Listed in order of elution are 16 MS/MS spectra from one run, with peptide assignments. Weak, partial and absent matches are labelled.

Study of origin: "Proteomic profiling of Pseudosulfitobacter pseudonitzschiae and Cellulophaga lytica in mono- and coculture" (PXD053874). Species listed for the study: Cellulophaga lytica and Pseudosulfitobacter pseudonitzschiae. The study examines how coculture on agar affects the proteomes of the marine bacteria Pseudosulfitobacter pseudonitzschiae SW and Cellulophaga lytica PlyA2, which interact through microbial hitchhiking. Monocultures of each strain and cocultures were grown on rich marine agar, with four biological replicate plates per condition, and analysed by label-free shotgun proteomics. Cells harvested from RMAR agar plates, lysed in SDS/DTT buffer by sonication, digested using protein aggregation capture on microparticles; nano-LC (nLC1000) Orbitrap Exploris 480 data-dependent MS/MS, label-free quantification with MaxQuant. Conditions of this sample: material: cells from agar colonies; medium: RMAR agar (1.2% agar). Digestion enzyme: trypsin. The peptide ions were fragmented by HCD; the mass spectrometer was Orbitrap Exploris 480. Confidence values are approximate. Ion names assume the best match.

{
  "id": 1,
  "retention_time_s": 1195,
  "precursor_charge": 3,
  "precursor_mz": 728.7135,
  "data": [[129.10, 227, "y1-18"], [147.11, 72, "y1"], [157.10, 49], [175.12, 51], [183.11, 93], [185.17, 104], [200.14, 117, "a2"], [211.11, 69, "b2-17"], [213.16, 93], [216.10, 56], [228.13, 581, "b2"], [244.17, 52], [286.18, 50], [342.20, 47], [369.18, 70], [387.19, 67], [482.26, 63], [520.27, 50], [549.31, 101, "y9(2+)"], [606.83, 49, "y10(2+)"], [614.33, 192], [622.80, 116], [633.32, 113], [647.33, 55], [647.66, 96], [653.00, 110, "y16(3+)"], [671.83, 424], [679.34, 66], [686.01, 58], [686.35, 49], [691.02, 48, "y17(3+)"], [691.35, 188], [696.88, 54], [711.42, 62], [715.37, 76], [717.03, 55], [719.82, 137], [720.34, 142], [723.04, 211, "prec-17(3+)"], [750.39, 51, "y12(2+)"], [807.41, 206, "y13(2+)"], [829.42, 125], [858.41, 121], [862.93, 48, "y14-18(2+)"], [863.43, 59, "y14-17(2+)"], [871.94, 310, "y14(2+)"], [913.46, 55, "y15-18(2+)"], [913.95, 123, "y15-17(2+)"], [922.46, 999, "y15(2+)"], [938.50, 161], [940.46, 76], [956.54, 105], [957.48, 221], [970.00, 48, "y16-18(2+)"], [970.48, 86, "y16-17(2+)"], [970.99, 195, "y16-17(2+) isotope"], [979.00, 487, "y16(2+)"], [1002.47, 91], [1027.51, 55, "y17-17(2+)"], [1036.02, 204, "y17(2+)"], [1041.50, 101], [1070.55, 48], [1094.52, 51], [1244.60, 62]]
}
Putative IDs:
- LNITENC[+71.0371]IDRHLTTRGEK [strong, 90%]
Organism: Cellulophaga lytica

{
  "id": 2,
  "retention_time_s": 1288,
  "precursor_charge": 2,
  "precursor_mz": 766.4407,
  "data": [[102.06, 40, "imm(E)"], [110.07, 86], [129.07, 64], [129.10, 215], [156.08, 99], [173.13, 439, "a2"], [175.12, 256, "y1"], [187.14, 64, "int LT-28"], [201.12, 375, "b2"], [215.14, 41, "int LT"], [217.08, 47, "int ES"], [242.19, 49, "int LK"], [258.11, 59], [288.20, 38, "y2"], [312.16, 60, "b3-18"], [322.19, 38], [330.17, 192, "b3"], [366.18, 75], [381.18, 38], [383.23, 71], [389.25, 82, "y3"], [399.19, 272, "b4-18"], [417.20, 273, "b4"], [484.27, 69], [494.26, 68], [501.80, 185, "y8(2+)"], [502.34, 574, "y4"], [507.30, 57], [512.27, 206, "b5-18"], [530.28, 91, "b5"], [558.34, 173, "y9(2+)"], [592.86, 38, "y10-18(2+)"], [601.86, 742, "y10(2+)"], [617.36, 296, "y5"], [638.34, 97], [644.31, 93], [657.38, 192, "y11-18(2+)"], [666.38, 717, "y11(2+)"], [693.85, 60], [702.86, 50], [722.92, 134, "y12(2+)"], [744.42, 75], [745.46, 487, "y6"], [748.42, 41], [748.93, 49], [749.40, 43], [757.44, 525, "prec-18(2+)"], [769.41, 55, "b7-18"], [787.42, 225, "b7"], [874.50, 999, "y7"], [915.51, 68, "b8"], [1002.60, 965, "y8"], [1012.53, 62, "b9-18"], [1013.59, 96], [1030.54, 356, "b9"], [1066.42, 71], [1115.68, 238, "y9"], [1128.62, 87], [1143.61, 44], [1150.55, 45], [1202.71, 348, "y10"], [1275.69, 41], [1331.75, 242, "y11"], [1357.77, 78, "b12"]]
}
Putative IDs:
- SLESLKEKDLTIR [very strong, 99%]
Modified residues: none
Molecular formula: C66H118N18O23
Calculated mass: 1530.8617 Da
Organism: Cellulophaga lytica
Order not shown by the fragments: none

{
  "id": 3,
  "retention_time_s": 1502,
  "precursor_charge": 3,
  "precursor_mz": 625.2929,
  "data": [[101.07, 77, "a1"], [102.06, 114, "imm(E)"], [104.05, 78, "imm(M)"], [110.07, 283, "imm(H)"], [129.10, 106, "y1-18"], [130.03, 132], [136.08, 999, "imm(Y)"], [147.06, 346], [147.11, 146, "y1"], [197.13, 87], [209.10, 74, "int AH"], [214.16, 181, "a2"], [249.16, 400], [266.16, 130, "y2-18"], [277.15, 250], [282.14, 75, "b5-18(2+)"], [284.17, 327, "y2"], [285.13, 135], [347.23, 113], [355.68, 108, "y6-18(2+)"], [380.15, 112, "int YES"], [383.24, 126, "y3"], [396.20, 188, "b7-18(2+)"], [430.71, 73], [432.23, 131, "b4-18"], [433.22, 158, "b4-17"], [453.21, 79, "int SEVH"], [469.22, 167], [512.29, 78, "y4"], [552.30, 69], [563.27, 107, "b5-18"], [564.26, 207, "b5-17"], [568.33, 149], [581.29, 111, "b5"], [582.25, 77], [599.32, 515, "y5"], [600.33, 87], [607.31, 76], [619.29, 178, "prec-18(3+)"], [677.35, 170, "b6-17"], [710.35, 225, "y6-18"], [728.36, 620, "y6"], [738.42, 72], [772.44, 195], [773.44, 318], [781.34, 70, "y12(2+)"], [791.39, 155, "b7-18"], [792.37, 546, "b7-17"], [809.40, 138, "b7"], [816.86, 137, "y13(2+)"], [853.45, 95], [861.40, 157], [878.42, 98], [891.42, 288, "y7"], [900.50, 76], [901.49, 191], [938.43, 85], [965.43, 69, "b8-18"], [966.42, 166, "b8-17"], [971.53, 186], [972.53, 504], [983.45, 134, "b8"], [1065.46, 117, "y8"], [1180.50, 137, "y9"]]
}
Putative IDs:
- QIAHMLDC[+71.0371]YESEVHK [strong, 90%]
Organism: Cellulophaga lytica

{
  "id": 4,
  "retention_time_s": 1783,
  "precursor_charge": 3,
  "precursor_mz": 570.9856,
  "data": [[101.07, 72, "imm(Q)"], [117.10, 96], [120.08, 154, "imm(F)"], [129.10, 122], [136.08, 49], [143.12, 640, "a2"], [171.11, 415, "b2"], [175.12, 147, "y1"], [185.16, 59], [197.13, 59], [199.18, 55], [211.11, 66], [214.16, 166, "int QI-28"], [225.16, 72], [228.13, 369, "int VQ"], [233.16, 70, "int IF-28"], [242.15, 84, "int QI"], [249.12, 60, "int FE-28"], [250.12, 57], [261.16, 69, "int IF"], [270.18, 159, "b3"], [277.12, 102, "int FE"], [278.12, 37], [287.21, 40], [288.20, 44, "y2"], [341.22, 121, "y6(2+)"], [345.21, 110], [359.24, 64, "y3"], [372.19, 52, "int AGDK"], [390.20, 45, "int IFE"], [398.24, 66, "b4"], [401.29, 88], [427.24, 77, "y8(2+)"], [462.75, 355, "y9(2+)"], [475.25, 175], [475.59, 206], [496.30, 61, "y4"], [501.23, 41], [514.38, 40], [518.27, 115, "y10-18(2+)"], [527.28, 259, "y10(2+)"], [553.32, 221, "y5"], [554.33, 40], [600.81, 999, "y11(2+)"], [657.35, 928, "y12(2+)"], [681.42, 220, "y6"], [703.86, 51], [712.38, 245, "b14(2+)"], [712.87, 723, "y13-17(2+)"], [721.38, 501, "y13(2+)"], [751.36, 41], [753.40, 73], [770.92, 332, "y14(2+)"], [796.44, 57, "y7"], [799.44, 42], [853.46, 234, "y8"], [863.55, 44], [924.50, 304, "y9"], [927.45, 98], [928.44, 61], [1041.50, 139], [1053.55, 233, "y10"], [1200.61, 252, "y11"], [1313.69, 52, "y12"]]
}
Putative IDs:
- GLVQIFEAGDKGHALR [strong, 90%]
Modified residues: none
Molecular formula: C76H123N23O22
Calculated mass: 1709.9213 Da
Organism: Cellulophaga lytica
Order not shown by the fragments: G1-L2

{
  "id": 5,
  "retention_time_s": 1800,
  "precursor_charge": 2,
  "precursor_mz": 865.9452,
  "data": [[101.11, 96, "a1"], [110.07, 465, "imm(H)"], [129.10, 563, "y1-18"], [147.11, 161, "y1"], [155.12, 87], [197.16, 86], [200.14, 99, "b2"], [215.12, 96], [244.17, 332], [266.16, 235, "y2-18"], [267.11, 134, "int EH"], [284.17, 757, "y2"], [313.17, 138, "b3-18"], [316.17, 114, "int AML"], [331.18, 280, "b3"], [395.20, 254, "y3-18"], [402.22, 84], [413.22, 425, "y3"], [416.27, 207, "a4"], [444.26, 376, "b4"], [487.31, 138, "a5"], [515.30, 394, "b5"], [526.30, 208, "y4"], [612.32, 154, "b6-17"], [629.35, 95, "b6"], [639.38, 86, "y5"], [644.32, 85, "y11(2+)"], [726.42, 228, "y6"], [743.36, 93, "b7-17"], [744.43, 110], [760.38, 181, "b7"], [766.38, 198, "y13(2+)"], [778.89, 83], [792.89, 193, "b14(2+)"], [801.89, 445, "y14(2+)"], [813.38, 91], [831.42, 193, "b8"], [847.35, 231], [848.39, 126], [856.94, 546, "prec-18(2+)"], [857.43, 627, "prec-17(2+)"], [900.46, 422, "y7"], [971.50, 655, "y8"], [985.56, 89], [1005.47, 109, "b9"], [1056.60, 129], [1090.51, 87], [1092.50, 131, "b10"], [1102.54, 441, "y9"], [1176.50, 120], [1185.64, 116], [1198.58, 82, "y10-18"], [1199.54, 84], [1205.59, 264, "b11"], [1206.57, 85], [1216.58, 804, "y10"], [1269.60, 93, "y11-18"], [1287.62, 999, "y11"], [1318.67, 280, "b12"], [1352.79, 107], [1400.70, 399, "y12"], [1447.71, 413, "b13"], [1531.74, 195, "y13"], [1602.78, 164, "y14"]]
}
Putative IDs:
- KAMLANMAC[+71.0371]SLIEHK [strong, 90%]
Organism: Cellulophaga lytica

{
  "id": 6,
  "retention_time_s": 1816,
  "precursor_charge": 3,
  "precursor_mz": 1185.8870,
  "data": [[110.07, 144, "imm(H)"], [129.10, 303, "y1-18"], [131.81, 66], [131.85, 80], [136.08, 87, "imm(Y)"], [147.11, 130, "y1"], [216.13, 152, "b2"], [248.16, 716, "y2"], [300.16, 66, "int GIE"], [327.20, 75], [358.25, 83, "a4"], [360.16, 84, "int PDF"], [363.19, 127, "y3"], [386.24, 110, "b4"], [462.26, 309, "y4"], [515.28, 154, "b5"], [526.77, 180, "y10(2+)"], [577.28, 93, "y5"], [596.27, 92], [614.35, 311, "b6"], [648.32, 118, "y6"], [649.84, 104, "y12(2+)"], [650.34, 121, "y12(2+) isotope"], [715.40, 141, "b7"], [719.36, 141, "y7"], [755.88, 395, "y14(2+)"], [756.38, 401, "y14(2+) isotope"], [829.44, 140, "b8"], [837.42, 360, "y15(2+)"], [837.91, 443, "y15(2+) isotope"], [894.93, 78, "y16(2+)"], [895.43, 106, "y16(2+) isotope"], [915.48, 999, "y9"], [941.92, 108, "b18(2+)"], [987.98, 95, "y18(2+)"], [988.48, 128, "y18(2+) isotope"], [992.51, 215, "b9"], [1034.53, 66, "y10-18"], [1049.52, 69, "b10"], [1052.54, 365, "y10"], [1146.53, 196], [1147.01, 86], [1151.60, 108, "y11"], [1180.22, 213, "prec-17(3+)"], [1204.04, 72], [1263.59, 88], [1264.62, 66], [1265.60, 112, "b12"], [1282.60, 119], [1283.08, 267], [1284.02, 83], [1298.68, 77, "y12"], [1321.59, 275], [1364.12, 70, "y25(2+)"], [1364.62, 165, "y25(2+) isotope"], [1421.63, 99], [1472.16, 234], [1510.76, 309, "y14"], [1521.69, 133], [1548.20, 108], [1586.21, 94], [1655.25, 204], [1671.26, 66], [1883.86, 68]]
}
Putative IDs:
- SKGIEVTNYGTDSNDSVDYPDFVHPVAADVDTK [very strong, 99%]
Modified residues: none
Molecular formula: C154H231N39O58
Calculated mass: 3554.6325 Da
Organism: Cellulophaga lytica
Order not shown by the fragments: S1-K2, G3-I4, T11-D12, S13-D15, S16-V17, P20-D21, P25-V26

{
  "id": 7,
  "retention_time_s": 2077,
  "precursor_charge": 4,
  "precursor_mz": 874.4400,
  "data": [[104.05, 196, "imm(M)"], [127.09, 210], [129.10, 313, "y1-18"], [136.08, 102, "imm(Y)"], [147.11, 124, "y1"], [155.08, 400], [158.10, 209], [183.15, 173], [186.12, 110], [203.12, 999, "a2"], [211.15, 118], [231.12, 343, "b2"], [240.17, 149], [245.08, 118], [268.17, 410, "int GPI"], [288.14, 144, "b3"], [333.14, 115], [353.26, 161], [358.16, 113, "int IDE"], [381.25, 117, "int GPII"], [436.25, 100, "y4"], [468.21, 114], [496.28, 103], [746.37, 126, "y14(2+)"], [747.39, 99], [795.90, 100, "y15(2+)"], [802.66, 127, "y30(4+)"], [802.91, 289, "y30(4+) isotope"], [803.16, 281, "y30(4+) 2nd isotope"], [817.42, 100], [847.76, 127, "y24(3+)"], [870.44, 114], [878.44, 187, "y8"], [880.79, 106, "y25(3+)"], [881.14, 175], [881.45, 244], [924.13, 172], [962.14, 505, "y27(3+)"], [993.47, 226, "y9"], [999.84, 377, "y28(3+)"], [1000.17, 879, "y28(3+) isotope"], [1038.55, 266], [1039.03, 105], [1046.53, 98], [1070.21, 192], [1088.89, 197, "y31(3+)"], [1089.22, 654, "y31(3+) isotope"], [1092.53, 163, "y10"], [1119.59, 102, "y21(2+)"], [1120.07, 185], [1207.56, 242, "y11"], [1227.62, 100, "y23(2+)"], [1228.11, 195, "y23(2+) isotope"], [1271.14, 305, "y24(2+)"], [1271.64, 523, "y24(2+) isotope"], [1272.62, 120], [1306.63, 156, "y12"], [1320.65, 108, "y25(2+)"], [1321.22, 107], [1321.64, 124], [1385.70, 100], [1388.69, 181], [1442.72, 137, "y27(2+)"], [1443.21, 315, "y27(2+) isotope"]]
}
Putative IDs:
- MVGPIIDEVSSEYEGKAVVGKVDVDANQEFAAK [very strong, 99%]
Modified residues: none
Molecular formula: C153H244N38O53S
Calculated mass: 3493.7287 Da
Organism: Cellulophaga lytica
Order not shown by the fragments: M1-V2, P4-I5, D7-E8, S11-E12, Y13-V18, G20-K21, A26-E29, F30-A32

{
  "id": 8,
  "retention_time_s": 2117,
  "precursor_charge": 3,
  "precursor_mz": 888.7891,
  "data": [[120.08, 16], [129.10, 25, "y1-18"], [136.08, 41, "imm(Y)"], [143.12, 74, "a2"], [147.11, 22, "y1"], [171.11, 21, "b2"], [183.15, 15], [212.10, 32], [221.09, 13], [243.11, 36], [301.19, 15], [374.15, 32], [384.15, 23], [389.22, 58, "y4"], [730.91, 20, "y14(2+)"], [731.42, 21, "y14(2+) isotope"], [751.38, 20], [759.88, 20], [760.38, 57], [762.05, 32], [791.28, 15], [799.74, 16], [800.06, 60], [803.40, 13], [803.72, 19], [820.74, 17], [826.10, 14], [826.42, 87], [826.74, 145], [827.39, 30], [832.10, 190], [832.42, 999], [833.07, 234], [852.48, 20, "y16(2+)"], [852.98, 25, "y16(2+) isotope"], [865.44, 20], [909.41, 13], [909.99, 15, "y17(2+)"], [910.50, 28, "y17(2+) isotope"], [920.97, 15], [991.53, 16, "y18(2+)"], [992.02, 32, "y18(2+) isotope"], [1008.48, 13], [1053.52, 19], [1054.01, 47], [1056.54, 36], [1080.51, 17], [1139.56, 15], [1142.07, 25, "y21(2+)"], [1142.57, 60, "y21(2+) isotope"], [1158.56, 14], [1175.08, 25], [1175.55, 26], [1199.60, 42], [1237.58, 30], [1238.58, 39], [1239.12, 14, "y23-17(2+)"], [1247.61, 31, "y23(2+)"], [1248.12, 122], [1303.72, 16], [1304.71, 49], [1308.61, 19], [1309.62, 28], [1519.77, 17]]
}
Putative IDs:
- AVPNGDEYDKDIALGIRYAVDNGAK [strong, 90%]
Modified residues: none
Molecular formula: C116H182N32O40
Calculated mass: 2663.3191 Da
Organism: Cellulophaga lytica
Order not shown by the fragments: A1-V2, P3-N4, G5-E7, K10-D11, I12-D21, N22-A24

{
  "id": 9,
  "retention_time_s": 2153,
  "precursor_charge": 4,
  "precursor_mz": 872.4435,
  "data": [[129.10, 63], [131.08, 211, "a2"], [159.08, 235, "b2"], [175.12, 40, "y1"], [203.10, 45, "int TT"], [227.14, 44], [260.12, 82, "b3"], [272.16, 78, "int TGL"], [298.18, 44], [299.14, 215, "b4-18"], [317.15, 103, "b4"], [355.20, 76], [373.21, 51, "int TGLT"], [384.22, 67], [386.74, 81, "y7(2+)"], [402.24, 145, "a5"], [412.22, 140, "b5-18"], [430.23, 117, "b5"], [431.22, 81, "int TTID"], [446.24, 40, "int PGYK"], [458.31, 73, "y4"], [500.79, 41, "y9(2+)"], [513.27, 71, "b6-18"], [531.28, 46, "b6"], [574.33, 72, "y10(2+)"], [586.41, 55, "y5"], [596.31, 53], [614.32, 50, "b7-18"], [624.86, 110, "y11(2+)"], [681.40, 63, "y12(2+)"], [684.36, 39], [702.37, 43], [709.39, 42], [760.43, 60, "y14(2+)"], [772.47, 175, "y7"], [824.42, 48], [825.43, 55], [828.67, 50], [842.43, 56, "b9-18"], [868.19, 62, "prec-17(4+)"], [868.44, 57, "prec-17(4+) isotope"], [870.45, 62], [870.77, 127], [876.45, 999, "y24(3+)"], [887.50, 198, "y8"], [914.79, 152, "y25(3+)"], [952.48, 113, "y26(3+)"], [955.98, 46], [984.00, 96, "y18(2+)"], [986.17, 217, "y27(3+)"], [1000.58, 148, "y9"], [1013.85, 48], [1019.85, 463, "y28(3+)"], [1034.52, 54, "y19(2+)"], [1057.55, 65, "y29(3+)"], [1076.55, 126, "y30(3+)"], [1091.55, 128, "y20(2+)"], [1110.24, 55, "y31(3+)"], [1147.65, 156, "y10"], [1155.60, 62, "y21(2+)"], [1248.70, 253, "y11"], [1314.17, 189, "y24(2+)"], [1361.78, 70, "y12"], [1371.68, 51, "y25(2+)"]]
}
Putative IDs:
- SATGLTTIDPGYKNTGSC[+71.0371]ESAITFLDGEKGILR [strong, 90%]
Organism: Cellulophaga lytica

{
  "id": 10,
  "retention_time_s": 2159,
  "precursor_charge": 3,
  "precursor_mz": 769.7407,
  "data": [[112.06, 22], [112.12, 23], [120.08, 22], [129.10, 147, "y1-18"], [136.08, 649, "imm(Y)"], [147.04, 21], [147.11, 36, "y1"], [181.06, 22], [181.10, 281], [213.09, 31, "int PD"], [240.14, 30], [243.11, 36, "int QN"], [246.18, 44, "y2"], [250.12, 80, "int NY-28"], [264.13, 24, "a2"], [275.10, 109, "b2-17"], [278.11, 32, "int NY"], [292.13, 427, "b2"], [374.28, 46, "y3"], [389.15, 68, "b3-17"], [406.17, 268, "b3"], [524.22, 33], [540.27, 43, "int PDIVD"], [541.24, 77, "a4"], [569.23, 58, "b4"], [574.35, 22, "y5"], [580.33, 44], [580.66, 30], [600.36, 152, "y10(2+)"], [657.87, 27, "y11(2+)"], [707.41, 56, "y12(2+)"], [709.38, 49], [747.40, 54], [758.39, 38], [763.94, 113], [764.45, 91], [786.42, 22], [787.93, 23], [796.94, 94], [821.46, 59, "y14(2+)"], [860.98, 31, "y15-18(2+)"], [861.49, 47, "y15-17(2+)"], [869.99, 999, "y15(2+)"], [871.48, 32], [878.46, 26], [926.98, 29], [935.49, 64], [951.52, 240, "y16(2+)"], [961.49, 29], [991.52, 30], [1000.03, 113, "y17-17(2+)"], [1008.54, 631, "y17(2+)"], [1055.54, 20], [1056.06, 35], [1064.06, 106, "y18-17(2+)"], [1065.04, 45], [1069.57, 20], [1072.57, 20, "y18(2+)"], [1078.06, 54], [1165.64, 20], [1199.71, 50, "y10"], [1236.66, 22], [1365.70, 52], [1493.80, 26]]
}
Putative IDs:
- YQNYPDIVDLRNEIAEKVK [very strong, 99%]
Modified residues: none
Molecular formula: C103H163N27O33
Calculated mass: 2306.1907 Da
Organism: Cellulophaga lytica
Order not shown by the fragments: D6-I7, L10-I14, A15-E16

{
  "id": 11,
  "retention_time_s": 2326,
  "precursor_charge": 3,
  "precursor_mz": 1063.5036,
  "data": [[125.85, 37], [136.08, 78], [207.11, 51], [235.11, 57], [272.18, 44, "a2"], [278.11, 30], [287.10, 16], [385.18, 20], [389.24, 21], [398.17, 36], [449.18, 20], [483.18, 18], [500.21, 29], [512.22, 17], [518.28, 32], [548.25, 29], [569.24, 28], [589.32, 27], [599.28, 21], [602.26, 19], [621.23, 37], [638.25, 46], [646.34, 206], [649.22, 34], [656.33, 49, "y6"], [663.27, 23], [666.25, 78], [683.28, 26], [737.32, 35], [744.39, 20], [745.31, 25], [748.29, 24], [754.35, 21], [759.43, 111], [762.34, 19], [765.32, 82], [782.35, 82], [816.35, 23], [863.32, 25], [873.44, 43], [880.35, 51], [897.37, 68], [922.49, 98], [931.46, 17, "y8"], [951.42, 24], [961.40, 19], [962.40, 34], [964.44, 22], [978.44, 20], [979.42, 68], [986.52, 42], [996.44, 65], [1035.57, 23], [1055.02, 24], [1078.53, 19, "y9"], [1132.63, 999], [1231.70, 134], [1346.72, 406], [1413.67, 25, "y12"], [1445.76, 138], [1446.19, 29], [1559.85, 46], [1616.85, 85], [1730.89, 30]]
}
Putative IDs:
- WLPNILTDHHEM(ox)GTNSTFFFQPGEPTR [weak, 60%]
- another sequence or form [weak, 40%]

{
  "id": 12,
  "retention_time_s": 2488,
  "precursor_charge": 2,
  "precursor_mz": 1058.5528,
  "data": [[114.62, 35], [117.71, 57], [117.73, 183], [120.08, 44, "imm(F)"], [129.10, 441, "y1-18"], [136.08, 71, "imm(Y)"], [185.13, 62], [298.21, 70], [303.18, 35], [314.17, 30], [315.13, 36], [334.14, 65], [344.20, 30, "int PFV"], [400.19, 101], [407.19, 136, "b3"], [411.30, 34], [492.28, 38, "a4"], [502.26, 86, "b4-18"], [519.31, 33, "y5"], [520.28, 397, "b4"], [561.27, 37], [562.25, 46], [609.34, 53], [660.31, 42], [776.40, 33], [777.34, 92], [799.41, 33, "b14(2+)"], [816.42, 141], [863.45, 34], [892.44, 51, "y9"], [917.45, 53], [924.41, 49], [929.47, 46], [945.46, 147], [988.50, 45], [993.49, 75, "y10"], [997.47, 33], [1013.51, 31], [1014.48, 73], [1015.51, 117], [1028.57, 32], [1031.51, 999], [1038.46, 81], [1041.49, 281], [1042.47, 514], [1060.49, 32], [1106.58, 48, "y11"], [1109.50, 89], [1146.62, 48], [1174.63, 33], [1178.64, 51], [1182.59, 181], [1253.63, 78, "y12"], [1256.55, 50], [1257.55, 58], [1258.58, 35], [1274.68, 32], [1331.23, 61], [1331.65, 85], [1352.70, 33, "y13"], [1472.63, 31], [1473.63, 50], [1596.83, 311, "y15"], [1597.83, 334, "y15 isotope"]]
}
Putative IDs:
- DYKIPFVFITGNSDASTIK [strong, 90%]
Modified residues: none
Molecular formula: C98H150N22O30
Calculated mass: 2115.0888 Da
Organism: Cellulophaga lytica
Order not shown by the fragments: D1-K3, P5-F6, G11-D14, A15-K19
Probable second peptide in the scan: AIILTGSGDKAFVAGADISEFANFSEEEGAR/3 at m/z 1058.19, with b2 185.13; b3 298.21; y3 303.18; b4 411.30; y5 561.27; y7 777.34; y8 924.41; y9 1038.46; y11 1256.55; y13 1472.63

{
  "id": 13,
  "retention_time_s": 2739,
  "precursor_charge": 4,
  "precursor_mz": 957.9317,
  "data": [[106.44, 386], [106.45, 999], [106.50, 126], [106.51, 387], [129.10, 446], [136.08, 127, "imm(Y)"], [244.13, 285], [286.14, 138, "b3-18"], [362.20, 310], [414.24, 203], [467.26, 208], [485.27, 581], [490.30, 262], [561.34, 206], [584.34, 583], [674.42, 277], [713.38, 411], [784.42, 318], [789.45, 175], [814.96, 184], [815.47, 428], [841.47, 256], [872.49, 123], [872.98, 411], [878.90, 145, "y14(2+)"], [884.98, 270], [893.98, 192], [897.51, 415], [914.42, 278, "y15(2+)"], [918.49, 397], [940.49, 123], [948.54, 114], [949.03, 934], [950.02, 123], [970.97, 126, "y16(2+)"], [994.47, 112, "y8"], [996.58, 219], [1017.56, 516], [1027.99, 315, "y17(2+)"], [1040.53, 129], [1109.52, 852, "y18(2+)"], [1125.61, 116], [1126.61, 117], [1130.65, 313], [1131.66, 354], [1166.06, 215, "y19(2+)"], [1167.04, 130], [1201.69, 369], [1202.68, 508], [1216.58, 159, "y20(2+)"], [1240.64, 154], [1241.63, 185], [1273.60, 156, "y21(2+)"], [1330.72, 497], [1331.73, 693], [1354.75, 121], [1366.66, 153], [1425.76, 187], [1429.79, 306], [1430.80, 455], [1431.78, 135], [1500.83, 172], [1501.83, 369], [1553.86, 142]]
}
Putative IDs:
- TTTEC[+71.0371]MAASMGGANTIYNLAYDAIYHKDNEFGER [strong, 90%]
Organism: Cellulophaga lytica

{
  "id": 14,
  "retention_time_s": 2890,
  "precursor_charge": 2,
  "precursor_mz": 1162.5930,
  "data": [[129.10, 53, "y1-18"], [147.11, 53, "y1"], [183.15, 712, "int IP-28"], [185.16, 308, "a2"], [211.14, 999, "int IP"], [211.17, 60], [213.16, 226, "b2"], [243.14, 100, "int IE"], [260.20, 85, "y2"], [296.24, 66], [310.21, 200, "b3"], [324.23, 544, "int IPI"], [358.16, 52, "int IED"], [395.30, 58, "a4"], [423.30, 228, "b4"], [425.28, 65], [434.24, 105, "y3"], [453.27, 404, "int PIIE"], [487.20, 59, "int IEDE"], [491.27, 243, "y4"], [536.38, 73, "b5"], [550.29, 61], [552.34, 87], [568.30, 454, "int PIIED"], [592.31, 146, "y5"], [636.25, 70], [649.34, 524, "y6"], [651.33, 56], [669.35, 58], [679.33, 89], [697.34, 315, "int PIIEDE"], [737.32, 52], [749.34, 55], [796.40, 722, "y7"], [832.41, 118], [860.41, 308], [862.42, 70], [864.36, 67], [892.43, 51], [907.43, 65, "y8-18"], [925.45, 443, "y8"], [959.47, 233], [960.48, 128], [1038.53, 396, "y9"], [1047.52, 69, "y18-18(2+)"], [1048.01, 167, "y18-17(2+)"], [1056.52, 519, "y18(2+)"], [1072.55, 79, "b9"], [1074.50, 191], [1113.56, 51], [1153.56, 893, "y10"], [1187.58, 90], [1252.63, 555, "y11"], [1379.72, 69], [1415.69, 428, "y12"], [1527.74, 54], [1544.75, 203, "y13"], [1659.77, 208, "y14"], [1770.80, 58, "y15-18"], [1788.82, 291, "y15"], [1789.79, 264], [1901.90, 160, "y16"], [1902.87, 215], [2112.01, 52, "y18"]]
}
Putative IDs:
- VIPIIEDEYVDLEFGTGC[+71.0371]LK [strong, 90%]
Organism: Cellulophaga lytica

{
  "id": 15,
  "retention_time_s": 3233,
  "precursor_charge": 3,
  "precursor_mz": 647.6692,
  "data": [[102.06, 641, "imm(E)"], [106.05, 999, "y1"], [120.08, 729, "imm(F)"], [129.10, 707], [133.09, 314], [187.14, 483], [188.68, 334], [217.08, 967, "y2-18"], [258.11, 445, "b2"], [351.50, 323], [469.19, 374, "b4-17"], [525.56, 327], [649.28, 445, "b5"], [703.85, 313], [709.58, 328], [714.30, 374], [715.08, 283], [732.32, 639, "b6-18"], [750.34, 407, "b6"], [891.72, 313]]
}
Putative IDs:
- QELDYTIQVLKEFVES [strong, 90%]
Modified residues: none
Molecular formula: C88H137N19O30
Calculated mass: 1939.9779 Da
Organism: Cellulophaga lytica
Order not shown by the fragments: Q1-E2, L3-Y5, I7-E15

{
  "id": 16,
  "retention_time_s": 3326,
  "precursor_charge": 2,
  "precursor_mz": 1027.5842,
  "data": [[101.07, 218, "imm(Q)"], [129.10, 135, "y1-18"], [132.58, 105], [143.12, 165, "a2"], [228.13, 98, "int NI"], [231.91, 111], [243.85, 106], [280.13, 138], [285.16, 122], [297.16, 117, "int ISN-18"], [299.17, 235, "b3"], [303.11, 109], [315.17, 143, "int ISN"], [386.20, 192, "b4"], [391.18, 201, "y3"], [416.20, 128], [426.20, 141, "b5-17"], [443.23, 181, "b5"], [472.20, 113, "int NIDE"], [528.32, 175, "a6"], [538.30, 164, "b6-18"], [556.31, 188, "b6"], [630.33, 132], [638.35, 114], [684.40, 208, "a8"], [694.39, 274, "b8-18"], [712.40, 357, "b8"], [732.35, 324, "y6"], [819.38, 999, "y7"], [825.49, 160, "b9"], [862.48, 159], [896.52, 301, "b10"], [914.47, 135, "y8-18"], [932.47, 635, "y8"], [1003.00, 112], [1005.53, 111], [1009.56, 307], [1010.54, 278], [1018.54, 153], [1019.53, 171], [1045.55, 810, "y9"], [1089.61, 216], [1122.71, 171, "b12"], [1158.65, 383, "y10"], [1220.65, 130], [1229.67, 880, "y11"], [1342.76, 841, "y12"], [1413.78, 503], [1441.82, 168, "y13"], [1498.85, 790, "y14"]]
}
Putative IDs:
- GLQSGIGVIAILISNNIDEK [very strong, 99%]
Modified residues: none
Molecular formula: C90H156N24O30
Calculated mass: 2053.1419 Da
Organism: Cellulophaga lytica
Order not shown by the fragments: G1-Q3, N15-I17, D18-K20